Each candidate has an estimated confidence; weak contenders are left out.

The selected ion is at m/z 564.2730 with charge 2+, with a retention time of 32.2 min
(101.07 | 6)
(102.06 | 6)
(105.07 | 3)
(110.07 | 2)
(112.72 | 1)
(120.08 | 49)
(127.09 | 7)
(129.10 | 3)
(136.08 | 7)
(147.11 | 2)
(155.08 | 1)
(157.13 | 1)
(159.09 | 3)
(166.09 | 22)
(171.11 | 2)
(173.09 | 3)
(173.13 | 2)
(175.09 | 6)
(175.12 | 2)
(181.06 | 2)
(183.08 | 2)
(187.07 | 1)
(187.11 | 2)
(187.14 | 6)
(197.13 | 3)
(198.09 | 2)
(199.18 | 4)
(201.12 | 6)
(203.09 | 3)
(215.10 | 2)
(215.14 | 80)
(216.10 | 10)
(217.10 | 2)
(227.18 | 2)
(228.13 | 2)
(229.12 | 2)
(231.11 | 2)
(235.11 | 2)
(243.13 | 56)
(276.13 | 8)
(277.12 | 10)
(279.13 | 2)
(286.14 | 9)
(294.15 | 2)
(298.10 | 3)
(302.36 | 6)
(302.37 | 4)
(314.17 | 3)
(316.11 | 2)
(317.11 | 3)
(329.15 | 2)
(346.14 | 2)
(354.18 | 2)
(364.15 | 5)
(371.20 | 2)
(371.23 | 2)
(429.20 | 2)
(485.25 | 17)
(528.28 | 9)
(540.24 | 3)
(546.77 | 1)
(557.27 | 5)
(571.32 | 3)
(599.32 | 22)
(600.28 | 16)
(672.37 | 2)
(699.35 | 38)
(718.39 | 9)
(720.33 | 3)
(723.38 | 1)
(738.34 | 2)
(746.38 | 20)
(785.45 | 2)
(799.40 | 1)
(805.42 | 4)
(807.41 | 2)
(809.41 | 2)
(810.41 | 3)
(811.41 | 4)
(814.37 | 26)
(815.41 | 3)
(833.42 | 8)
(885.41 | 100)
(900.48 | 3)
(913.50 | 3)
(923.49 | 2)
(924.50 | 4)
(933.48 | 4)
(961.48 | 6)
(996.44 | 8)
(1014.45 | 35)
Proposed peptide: IEADVN(deam)RYF (99%)
Elemental formula: C51H74N12O17; Theoretical neutral mass: 1126.5295 Da; Mass error: +1.7 ppm; Share of listed intensity explained: 65%; Residues whose order the peaks leave open: none
Fragment annotation: 885.41 is y7; 215.14 is a2; 243.13 is b2; 120.08 is imm F; 699.35 is y5; 1014.45 is y8; 814.37 is y6; 166.09 is y1; 485.25 is y3; 600.28 is y4; 286.14 is internal ADV; 996.44 is y8-H2O; 136.08 is imm Y; 102.06 is imm E; 314.17 is b3; 298.10 is internal EAD-H2O; 316.11 is internal EAD; 187.11 is internal DV-CO; 329.15 is y2; 429.20 is b4; 215.10 is internal DV; 371.20 is internal VN(deam)R; 799.40 is b7; 187.07 is internal AD

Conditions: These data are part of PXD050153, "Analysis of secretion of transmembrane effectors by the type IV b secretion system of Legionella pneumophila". The biological source of the sample is Legionella pneumophila. Peptides were generated by digestion with trypsin. Setup: Q Exactive, HCD.